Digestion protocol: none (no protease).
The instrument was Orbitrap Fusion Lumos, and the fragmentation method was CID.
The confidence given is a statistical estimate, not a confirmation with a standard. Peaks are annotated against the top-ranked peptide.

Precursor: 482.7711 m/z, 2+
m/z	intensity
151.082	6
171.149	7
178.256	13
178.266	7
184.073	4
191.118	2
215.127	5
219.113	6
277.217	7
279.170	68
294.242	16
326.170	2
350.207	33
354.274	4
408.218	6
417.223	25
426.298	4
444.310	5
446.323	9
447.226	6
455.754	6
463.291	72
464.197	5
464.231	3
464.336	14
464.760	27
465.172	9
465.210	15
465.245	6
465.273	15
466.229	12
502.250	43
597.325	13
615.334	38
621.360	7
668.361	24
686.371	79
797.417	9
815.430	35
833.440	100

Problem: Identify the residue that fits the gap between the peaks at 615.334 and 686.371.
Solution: The interval measures 71.037 and matches alanine (A), residue mass 71.037.

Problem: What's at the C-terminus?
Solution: The residue is leucine or isoleucine (L/I).

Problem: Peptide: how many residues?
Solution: Length: 9 residues.

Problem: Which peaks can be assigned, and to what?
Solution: 279.170 [y2], 350.207 [y3], 463.291 [y4], 621.360 [y6], 502.250 [b5], 615.334 [b6], 686.371 [b7], 833.440 [b8], 326.170 [b3-H2O], 597.325 [b6-H2O], 668.361 [b7-H2O], 815.430 [b8-H2O], 191.118 [AF-CO internal], 219.113 [AF internal]

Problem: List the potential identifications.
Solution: {"ETIGTLAFL": 0.99}

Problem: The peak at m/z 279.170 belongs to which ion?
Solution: The peak at m/z 279.170 comes from y2, that is, the last 2 residues (FL), charge 1+.

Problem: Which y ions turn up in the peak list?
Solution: y2, y3, y4 and y6.

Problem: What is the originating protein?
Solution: Ubiquitin conjugation factor E4 A (UBE4A, Q14139), residues 852 to 860.

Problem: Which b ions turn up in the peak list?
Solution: b5, b6, b7 and b8.